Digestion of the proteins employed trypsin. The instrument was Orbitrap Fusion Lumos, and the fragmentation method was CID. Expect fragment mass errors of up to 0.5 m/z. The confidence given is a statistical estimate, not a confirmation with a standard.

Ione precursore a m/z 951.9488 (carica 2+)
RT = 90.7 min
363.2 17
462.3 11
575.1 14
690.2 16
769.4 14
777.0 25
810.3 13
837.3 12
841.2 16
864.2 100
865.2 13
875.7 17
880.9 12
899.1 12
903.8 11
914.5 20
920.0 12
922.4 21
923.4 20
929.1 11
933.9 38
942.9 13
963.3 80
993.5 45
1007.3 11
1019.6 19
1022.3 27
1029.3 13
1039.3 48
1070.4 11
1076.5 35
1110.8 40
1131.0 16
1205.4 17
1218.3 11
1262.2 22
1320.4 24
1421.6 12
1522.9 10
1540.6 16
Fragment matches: 363.2 -> y3, 575.1 -> y5, 690.2 -> y6, 777.0 -> y7, 864.2 -> y8, 963.3 -> y9, 1076.5 -> y10, 1205.4 -> y11, 1320.4 -> y12, 1421.6 -> y13, 1039.3 -> b9, 1540.6 -> b14, 810.3 -> b7-NH3, 1022.3 -> b9-NH3, 942.9 -> precursor-H2O++, 865.2 -> y8 isotope
Top candidate: FGYNTDEIVSSDIVGMR
Probability correct: 0.99
Explained intensity: 53%; Bond coverage: 10 of 16; Cleavage: one end was not made by the enzyme